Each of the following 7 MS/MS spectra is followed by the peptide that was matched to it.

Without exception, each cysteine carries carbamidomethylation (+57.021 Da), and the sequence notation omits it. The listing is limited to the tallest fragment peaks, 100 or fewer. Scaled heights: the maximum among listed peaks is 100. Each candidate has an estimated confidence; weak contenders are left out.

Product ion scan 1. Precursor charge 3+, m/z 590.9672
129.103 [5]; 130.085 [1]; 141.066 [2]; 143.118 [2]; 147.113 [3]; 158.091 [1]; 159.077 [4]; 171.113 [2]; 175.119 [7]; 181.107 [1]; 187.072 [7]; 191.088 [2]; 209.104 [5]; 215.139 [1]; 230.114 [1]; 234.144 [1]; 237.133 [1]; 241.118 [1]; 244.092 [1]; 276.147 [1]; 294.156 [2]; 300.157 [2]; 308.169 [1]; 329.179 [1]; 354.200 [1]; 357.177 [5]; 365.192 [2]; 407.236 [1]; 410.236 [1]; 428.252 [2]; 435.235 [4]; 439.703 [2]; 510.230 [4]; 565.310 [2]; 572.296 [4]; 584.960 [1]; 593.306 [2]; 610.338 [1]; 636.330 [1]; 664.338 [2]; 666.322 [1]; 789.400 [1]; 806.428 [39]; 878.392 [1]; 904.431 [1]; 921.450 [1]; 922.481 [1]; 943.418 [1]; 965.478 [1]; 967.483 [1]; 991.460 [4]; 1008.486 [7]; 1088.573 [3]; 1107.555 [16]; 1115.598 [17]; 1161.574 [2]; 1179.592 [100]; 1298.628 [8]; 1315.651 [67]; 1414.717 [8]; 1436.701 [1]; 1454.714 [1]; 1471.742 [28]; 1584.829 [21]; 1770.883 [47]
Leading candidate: GELGVHAVSDGGTRPYR (very high)
Matched intensity: 65%
Cleavages seen: 11 of 16
Species: Streptomyces rimosus
Fragment ions: 143.118 LG-28 internal, 158.091 y(1)-17, 159.077 a(2), 171.113 LG internal, 175.119 y(1), 181.107 HA-28 internal, 187.072 b(2), 209.104 HA internal, 237.133 VH internal, 294.156 GVH internal, 300.157 b(3), 308.169 VHA internal, 329.179 a(4), 357.177 b(4), 365.192 GVHA internal, 435.235 y(3), 565.310 a(6), 584.960 p-18^3, 593.306 b(6), 664.338 b(7), 789.400 y(7)-17, 806.428 y(7), 904.431 y(8)-17, 921.450 y(8), 965.478 b(10), 991.460 y(9)-17, 1008.486 y(9), 1107.555 y(10), 1161.574 y(11)-17, 1298.628 y(12)-17, 1315.651 y(12), 1414.717 y(13), 1454.714 y(14)-17, 1471.742 y(14), 1584.829 y(15), 1770.883 p

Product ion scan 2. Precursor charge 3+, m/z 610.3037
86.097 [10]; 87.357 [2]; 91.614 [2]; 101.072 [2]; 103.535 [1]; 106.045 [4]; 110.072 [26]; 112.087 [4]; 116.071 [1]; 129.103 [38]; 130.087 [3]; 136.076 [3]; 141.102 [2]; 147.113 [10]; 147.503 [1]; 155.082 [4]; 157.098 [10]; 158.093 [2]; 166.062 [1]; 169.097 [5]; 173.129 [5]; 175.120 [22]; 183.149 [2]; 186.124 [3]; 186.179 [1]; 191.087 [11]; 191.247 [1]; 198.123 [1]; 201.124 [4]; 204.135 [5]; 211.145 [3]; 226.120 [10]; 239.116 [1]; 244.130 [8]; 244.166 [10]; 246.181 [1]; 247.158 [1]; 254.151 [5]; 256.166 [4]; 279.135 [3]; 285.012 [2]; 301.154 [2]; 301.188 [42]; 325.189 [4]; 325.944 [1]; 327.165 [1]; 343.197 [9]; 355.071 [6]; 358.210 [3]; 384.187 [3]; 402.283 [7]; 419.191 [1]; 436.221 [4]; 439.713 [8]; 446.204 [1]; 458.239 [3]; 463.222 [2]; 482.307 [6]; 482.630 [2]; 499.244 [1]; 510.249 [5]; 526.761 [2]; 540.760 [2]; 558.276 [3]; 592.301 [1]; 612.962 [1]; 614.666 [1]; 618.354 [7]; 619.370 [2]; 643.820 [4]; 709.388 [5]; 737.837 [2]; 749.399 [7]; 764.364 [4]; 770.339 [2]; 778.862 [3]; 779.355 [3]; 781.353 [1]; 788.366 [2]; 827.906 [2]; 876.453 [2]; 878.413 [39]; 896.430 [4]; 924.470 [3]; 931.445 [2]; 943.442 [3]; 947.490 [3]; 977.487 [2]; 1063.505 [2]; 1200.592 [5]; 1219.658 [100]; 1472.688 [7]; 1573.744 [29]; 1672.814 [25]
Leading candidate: GVVTADRDEHMTDVKR (very high)
Matched intensity: 35%
Cleavages seen: 9 of 15
Species: Streptomyces rimosus
Fragment ions: 110.072 Imm-H, 112.087 Imm-R-17, 129.103 a(2), 157.098 b(2), 158.093 y(1)-17, 175.120 y(1), 256.166 b(3), 343.197 DVK internal, 402.283 y(3), 463.222 b(9)-18^2, 499.244 y(8)-18^2, 540.760 b(10)^2, 558.276 y(14)^3, 618.354 y(5), 643.820 y(10)^2, 749.399 y(6), 778.862 y(13)-17^2, 827.906 b(15)^2, 943.442 b(9), 1472.688 y(12), 1573.744 y(13), 1672.814 y(14)

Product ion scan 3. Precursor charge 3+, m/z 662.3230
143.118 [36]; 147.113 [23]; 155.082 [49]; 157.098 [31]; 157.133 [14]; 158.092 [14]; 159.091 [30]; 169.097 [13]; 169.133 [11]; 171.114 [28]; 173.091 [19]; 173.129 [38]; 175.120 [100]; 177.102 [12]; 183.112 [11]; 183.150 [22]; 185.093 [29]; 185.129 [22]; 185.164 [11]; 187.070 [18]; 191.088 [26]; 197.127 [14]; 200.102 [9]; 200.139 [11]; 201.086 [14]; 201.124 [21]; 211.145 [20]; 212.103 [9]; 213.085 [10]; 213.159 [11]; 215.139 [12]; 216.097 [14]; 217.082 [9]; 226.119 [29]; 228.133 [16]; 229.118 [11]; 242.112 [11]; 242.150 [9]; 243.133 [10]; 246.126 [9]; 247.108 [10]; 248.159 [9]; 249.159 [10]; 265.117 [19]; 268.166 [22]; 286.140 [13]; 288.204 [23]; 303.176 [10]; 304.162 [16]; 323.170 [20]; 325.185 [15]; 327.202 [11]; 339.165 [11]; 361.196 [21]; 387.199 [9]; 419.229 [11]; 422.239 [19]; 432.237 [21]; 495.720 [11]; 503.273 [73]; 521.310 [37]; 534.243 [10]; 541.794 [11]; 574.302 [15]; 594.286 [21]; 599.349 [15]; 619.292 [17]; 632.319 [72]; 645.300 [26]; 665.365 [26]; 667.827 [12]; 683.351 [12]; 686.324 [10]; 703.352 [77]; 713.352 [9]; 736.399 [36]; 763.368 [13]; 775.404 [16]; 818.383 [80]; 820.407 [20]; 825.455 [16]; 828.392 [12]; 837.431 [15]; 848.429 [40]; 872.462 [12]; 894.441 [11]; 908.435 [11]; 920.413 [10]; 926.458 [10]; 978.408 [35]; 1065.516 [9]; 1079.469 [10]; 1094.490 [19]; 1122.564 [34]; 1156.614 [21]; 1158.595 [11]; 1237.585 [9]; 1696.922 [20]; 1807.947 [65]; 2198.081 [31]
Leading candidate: GLPPQVVSGATCDAEAAWR (very high)
Matched intensity: 35%
Cleavages seen: 11 of 18
Species: Streptomyces rimosus
Fragment ions: 143.118 a(2), 158.092 y(1)-17, 159.091 Imm-W, 171.114 b(2), 175.120 y(1), 216.097 SGA internal, 268.166 b(3), 323.170 PPQ internal, 325.185 PQV internal, 327.202 QVV internal, 361.196 y(2), 422.239 PPQV internal, 432.237 y(3), 503.273 y(4), 521.310 PPQVV internal, 632.319 y(5), 686.324 y(6)-17, 703.352 y(6), 818.383 y(7), 978.408 y(8), 1079.469 y(9)

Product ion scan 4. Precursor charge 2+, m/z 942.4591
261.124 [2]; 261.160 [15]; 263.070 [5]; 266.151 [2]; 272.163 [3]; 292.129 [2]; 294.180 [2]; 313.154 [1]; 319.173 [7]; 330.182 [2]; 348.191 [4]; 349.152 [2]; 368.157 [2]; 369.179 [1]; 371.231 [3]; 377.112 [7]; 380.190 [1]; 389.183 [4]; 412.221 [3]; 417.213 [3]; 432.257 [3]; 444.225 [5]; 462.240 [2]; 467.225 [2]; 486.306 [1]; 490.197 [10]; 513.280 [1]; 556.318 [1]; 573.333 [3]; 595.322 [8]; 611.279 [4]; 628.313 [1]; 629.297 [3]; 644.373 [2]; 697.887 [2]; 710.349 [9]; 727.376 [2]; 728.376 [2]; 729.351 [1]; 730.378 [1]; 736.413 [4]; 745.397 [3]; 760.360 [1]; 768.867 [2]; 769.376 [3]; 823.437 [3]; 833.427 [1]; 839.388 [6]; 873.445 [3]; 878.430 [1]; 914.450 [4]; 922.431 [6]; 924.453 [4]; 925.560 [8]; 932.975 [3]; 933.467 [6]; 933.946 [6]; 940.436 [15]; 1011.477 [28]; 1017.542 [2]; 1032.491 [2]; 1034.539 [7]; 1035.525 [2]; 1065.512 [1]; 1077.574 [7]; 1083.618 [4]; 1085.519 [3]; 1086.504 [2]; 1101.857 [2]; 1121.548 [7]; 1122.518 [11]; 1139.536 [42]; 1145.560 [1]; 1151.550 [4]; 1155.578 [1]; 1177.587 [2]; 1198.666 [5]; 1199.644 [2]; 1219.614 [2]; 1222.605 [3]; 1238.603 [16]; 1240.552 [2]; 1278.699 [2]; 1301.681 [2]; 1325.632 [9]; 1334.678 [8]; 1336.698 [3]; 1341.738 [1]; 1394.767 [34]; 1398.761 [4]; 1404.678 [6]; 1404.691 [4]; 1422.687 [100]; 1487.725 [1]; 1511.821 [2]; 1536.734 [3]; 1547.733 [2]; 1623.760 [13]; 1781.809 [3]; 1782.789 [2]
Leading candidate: IFSNPSVQATEDYISGR (very high)
Matched intensity: 61%
Cleavages seen: 13 of 16
Species: Streptomyces rimosus
Fragment ions: 261.160 b(2), 319.173 y(3), 330.182 b(3)-18, 348.191 b(3), 349.152 FSN internal, 412.221 PSVQ internal, 432.257 y(4), 444.225 b(4)-18, 462.240 b(4), 595.322 y(5), 628.313 b(6)-18, 629.297 b(6)-17, 710.349 y(6), 727.376 b(7)-18, 745.397 b(7), 760.360 y(14)-17^2, 768.867 y(14)^2, 769.376 y(14)^2 isotope, 839.388 y(7), 873.445 b(8), 922.431 y(8)-18, 933.467 p-18^2, 933.946 p-17^2, 940.436 y(8), 1011.477 y(9), 1122.518 y(10)-17, 1139.536 y(10), 1238.603 y(11), 1325.632 y(12), 1404.678 y(13)-18, 1422.687 y(13), 1536.734 y(14), 1547.733 b(14)-18, 1623.760 y(15)

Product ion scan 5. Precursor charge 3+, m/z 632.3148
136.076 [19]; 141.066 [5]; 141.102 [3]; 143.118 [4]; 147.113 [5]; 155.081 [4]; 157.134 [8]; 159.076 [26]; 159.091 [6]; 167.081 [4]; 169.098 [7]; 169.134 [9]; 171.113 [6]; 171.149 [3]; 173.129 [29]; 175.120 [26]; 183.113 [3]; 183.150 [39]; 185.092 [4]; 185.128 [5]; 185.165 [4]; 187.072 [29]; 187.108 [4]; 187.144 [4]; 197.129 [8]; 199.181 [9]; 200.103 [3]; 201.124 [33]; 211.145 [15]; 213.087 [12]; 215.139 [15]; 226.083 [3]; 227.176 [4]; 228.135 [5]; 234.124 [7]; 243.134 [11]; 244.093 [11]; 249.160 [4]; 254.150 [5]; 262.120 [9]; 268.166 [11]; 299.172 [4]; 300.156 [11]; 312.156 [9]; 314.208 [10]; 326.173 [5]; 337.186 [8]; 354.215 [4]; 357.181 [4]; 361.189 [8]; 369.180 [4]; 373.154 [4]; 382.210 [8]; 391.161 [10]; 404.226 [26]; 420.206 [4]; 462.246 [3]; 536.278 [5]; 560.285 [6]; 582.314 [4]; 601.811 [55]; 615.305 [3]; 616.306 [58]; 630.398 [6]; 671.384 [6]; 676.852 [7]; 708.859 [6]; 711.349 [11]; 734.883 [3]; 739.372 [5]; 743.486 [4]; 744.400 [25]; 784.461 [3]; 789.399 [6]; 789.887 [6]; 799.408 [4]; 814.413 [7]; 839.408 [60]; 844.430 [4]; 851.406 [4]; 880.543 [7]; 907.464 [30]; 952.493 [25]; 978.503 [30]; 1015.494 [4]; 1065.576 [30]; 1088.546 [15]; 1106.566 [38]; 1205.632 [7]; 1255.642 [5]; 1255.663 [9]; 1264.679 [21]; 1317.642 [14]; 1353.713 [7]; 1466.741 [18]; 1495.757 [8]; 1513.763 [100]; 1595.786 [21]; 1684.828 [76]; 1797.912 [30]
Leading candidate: DALENFVQAYKPDAASR (very high)
Matched intensity: 32%
Cleavages seen: 12 of 16
Species: Streptomyces rimosus
Fragment ions: 136.076 Imm-Y, 159.076 a(2), 175.120 y(1), 187.072 b(2), 299.172 VQA internal, 300.156 b(3), 357.181 LEN internal, 361.189 NFV internal, 373.154 ENF-18 internal, 391.161 ENF internal, 404.226 y(4), 616.306 y(6), 676.852 y(12)^2, 744.400 y(7), 789.887 y(14)-17^2, 907.464 y(8), 978.503 y(9), 1088.546 y(10)-18, 1106.566 y(10), 1205.632 y(11), 1466.741 y(13), 1595.786 y(14)

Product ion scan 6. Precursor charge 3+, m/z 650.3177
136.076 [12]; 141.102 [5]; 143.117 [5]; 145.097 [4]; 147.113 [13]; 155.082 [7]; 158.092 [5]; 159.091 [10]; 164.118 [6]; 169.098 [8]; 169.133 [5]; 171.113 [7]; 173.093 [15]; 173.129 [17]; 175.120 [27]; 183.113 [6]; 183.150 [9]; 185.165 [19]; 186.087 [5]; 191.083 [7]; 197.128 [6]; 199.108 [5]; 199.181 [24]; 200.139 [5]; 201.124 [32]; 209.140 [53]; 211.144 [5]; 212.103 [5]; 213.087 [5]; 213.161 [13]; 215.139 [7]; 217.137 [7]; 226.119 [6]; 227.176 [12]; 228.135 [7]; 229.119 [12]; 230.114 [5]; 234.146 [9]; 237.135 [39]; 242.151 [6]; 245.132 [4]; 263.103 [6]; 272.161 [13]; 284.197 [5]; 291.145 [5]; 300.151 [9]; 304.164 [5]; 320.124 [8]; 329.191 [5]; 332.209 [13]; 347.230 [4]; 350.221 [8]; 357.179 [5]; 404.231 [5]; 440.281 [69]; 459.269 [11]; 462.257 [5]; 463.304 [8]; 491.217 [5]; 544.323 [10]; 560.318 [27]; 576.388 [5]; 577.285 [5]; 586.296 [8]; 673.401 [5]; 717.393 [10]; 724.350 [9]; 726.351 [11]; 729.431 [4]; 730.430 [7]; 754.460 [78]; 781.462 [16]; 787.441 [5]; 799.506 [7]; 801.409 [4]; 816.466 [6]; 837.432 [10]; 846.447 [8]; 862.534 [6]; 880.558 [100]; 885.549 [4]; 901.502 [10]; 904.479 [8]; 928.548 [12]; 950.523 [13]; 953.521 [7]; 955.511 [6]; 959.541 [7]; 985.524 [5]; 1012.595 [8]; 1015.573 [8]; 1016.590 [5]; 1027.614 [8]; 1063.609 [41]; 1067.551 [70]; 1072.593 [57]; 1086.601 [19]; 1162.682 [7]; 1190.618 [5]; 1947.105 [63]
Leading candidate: DLTESVNSMANNLTGQVR (high)
Matched intensity: 9%
Cleavages seen: 6 of 17
Species: Streptomyces rimosus
Fragment ions: 158.092 y(1)-17, 175.120 y(1), 201.124 a(2), 229.119 b(2), 459.269 y(4), 560.318 y(5), 673.401 y(6), 787.441 y(7)

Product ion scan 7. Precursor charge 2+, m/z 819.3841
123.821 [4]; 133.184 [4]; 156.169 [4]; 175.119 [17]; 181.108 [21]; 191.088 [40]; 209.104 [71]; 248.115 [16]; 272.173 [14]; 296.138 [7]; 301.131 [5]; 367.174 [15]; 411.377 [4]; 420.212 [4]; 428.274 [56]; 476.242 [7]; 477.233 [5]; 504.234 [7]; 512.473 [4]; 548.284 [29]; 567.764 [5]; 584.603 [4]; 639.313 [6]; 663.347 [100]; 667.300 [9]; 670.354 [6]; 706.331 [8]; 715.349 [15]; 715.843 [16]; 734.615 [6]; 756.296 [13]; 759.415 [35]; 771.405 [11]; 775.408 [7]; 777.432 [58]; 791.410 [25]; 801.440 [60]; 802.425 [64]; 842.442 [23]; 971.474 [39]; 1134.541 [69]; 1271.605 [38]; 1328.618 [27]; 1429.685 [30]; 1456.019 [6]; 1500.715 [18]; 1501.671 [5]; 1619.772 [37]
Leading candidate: HATGHYEATGHAVMR (very high)
Matched intensity: 42%
Cleavages seen: 10 of 14
Species: Streptomyces rimosus
Fragment ions: 175.119 y(1), 181.108 a(2), 209.104 b(2), 296.138 TGH internal, 301.131 HY internal, 367.174 b(4), 476.242 a(5), 477.233 y(9)-18^2, 504.234 b(5), 567.764 y(10)^2, 667.300 b(6), 670.354 y(6), 706.331 y(13)-18^2, 715.349 y(13)^2, 771.405 y(7), 842.442 y(8), 971.474 y(9), 1134.541 y(10), 1271.605 y(11), 1328.618 y(12), 1429.685 y(13), 1500.715 y(14)

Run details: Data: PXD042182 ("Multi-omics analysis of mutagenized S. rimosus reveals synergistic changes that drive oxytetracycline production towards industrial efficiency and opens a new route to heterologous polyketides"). The sample comes from Streptomyces rimosus subsp. rimosus. The digest was prepared with trypsin. The measurements were made on Q Exactive HF. Fragment m/z values are singly charged equivalents where a charge could be assigned, and as recorded otherwise.